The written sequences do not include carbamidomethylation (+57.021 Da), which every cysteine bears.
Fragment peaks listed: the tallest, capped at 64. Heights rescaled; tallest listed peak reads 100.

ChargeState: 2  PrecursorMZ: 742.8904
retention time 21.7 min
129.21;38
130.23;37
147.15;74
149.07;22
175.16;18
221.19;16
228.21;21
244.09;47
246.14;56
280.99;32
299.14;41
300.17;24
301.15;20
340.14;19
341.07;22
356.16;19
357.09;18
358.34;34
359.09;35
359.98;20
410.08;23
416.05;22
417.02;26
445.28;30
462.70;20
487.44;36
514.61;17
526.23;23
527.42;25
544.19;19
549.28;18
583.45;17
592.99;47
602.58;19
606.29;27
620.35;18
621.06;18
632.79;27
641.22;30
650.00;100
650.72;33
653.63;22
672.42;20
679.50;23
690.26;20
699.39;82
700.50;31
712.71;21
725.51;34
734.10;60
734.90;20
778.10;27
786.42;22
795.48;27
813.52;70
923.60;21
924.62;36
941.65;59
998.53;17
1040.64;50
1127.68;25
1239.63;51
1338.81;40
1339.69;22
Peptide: ADNGSVQNPDKIVK - secure
Modified residues: none
Theoretical neutral mass: 1483.7631 Da
Precursor mass error: +2.1 ppm
Bond coverage: 12 of 13
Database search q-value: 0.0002
Measured neutral mass: 1483.766 Da
Annotated peaks: 129.21: y(1)-H2O, 147.15: y(1), 228.21: y(2)-H2O, 246.14: y(2), 340.14: b(4)-H2O, 341.07: b(4)-NH3, 358.34: b(4), 359.09: y(3), 445.28: b(5), 487.44: y(4), 526.23: b(6)-H2O, 527.42: b(6)-NH3, 544.19: b(6), 592.99: y(11)++, 602.58: y(5), 620.35: b(12)++, 650.00: y(12)++, 672.42: b(7), 699.39: y(6), 700.50: y(6) isotope, 734.10: p-H2O++, 786.42: b(8), 795.48: y(7)-H2O, 813.52: y(7), 923.60: y(8)-H2O, 941.65: y(8), 998.53: b(10), 1040.64: y(9), 1127.68: y(10), 1239.63: b(12), 1338.81: b(13), 1339.69: b(13) isotope

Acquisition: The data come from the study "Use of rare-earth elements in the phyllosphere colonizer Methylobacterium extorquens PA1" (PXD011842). The sample was obtained from Methylorubrum extorquens PA1. Experimental condition: strain: PA1; material: bacterial cells. The peptides result from digestion with trypsin. The fragmentation method was HCD, and the measurements were made on Orbitrap Fusion. Fragments were measured at unit resolution, so match them within 0.5 m/z.